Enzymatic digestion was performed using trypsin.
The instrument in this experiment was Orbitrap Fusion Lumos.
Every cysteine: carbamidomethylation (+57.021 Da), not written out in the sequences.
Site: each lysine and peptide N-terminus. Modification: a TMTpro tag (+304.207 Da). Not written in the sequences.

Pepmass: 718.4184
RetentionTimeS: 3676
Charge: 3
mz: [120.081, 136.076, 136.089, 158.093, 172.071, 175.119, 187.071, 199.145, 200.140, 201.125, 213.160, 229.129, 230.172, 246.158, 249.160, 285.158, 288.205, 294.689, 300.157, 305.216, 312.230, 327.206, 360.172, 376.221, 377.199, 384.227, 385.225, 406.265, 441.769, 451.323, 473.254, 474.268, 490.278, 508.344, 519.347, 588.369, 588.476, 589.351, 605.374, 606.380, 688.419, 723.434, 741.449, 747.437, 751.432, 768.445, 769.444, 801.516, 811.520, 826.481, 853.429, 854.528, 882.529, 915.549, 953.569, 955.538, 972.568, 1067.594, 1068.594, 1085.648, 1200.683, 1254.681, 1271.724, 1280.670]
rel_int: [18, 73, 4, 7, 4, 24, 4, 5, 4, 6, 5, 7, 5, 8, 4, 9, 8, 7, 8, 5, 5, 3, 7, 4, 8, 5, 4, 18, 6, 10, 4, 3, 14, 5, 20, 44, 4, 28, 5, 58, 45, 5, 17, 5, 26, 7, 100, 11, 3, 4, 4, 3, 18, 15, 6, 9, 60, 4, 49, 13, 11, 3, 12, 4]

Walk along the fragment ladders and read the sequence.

The precursor ion (m/z 718.4184, charge 3+) has a neutral mass of 2152.233 Da.

y series, read from the C-terminus, beginning at water plus a proton (19.018):
y1 175.119: +156.101 = R
y2 246.158: +71.039 = A
y3 377.199: +131.041 = M
y4 490.278: +113.079 = L/I
y5 589.351: +99.073 = V
y6 688.419: +99.068 = V
y8 915.549: +227.130 = perhaps A + R, or L/I + N, or Q + V (order unknown)
y9 972.568: +57.019 = G
y10 1085.648: +113.080 = L/I
y11 1200.683: +115.035 = D
y12 1271.724: +71.041 = A
Beyond the last y ion, up to the whole peptide (MH+): 881.52 = an unresolved gap

Starting from a proton (1.007), the b series reads from the N-terminus:
b1 406.265: +405.258 = T with the terminal +304.21
b2 519.347: +113.082 = L/I
b3 606.380: +87.033 = S
b4 769.444: +163.064 = Y
b5 882.529: +113.085 = L/I
b6 953.569: +71.040 = A
b7 1068.594: +115.025 = D

So far the sequence reads TLSYLADLG<227.130>VVLMAR, with masses in place of the unread parts. L = Leu or Ile.

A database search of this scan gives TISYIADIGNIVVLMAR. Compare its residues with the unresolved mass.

227.130 = NI (calculated 227.127)
Whole peptide: calculated 2152.225 Da, measured 2152.233.

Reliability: 99%
Fragment matches: 175.12 (y1), 246.16 (y2), 377.20 (y3), 490.28 (y4), 589.35 (y5), 688.42 (y6), 915.55 (y8), 972.57 (y9), 1085.65 (y10), 1200.68 (y11), 1271.72 (y12), 406.27 (b1), 519.35 (b2), 606.38 (b3), 769.44 (b4), 882.53 (b5), 953.57 (b6), 1068.59 (b7), 158.09 (y1-NH3), 229.13 (y2-NH3), 360.17 (y3-NH3), 473.25 (y4-NH3), 955.54 (y9-NH3), 1254.68 (y12-NH3), 588.37 (b3-H2O), 751.43 (b4-H2O), 741.45 (a4), 172.07 (GN internal), 187.07 (AD internal), 199.15 (VV internal), 201.13 (IS internal), 213.16 (IV internal), 285.16 (IGN internal), 300.16 (IAD internal), 312.23 (IVV internal), 327.21 (NIV internal), 384.23 (GNIV internal), 136.08 (imm. Y), 305.22 (tag ion)